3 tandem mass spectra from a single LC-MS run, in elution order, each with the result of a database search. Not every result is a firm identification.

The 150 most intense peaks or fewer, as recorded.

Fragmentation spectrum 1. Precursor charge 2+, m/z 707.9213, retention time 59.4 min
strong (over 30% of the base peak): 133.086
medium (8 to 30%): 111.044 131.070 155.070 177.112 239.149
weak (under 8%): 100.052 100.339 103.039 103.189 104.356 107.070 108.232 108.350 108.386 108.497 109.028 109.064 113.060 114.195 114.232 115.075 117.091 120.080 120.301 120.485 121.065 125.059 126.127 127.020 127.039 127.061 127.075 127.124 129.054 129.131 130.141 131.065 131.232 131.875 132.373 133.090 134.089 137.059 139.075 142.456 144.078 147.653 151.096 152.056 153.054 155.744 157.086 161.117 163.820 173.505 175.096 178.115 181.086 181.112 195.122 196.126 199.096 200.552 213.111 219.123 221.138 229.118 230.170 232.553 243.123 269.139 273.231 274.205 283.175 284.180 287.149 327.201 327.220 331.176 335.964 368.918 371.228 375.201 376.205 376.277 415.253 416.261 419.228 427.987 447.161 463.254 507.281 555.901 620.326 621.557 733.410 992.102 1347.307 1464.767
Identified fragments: no ion series assigned
Potential peptides: unknown
Observed mass: 1413.828 Da

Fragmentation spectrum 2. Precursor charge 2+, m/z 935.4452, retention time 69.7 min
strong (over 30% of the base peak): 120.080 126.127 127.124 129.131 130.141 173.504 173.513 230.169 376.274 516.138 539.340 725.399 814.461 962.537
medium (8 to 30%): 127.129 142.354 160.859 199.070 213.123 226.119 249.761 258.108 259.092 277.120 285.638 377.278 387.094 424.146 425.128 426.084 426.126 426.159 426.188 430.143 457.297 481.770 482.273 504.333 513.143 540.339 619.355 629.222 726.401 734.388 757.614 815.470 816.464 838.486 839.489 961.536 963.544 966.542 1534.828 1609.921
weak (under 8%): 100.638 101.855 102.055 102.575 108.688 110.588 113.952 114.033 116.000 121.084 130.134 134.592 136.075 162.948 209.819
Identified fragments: no ion series assigned
Potential peptides: unassigned
Observed mass: 1868.876 Da

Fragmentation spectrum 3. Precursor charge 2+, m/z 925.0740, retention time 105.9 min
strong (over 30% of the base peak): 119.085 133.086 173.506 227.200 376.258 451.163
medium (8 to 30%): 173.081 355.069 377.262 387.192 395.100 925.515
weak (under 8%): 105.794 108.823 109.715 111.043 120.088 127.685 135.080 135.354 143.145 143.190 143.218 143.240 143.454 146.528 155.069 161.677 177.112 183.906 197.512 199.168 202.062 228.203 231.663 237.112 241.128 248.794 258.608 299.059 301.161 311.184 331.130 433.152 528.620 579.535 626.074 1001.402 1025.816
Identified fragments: no ion series assigned
Potential peptides: not identified
Observed mass: 1848.133 Da

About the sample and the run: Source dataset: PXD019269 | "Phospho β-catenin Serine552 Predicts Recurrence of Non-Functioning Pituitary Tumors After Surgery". The biological material was derived from Homo sapiens. Sample conditions: material: pituitary tumour tissue; clinical group: non-functioning pituitary tumour; extract: TiO2 phosphopeptide enrichment; tmt channels: non-invasive/non-recurrent (126), invasive (127, 129), recurrent (130); fraction: bRPLC fraction 12. The proteins were cleaved with trypsin. Acquisition details: instrument LTQ Orbitrap, fragmentation HCD.